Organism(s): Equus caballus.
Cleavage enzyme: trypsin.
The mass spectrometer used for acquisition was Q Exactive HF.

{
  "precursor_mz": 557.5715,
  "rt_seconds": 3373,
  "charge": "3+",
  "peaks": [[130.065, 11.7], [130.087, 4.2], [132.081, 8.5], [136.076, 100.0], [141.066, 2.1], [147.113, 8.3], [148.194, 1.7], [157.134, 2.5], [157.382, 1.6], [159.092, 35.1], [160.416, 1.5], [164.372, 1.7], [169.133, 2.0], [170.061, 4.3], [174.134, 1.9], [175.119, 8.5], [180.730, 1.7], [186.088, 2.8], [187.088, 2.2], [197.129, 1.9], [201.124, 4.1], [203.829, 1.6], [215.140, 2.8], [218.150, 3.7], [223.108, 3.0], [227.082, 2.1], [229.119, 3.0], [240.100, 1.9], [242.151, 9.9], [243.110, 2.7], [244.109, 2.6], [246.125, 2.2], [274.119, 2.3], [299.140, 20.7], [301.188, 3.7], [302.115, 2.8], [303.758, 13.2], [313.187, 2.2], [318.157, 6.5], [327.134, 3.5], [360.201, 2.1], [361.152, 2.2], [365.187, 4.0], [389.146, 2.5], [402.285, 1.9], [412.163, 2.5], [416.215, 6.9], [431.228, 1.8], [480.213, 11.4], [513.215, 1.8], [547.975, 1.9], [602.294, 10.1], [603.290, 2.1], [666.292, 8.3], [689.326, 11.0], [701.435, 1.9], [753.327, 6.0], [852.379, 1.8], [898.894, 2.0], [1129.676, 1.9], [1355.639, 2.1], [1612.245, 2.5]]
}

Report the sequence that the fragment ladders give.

The neutral mass is 1669.693 Da for the 3+ precursor at m/z 557.5715.

y fragments, read from the C-terminus, starting with one water and one proton (19.018):
y1 147.113: +128.095 = K
y2 218.150: +71.037 = A
y3 365.187: +147.037 = M(+15.99)
y4 480.213: +115.026 = D
y5 666.292: +186.079 = W
y6 753.327: +87.035 = S
Delta (MH+ - last y): 917.37 = an unread stretch

From a start of one proton (1.007), the b ions read from the N-terminal end:
b2 327.134: +326.127 = tentatively Y + Y
b3 513.215: +186.081 = W

b 513.215 plus y 753.327 differs from the neutral mass plus two protons by 405.17 = an unread stretch

Putting the steps together: [326.127 Da]W[405.17 Da]SWDM(ox)AK. This is not a full sequence.

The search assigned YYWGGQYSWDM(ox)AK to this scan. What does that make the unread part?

The gap of 326.127 is YY, calculated 326.127.
The gap of 405.17 is GGQY, calculated 405.165.
The whole peptide comes to 1669.687 Da, against 1669.693 measured.

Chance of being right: 99%
Fragment assignments: 130.087 -> y_1-NH3; 136.076 -> immonium Y; 147.113 -> y_1; 159.092 -> immonium W; 186.088 -> int. GQ; 201.124 -> y_2-NH3; 218.150 -> y_2; 243.110 -> int. GGQ; 244.109 -> int. WG; 246.125 -> int. SW-CO; 274.119 -> int. SW; 299.140 -> a_2; 301.188 -> y_3-CH4SO; 302.115 -> int. WD; 327.134 -> b_2; 365.187 -> y_3; 389.146 -> int. SWD; 416.215 -> y_4-CH4SO; 480.213 -> y_4; 513.215 -> b_3; 602.294 -> y_5-CH4SO; 666.292 -> y_5; 689.326 -> y_6-CH4SO; 753.327 -> y_6